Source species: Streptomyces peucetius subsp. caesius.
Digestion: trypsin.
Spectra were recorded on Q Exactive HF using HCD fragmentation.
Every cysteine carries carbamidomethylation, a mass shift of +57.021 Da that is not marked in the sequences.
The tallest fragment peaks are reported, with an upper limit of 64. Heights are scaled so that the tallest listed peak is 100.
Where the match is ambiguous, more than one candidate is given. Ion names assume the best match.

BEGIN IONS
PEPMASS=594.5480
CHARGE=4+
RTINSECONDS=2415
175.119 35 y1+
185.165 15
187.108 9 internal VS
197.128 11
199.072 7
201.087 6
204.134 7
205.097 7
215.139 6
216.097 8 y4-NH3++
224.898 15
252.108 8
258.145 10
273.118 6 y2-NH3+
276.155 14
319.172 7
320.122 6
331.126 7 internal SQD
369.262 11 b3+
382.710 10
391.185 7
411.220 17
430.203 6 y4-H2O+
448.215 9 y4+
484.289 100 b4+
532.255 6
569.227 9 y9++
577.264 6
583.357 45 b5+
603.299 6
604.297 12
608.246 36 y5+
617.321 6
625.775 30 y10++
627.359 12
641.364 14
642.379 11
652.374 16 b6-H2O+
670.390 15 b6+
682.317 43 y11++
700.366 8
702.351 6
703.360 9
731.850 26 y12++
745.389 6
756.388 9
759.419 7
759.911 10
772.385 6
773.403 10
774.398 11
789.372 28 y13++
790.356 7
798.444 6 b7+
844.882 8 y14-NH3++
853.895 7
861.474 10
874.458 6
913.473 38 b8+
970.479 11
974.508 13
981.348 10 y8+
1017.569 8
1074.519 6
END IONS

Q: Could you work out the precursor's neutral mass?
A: 2374.163 Da, obtained as 4 × (m/z − 1.00728).

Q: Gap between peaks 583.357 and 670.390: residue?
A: Subtraction gives 87.033, which matches the residue mass of serine (S) (87.032).

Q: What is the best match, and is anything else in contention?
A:
#1 RLVDVSQDVIIREEDCGTDR (prob. 99%)

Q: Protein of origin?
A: DNA-directed RNA polymerase subunit beta' (rpoC, A0ABY6I9X6), residues 871 to 890.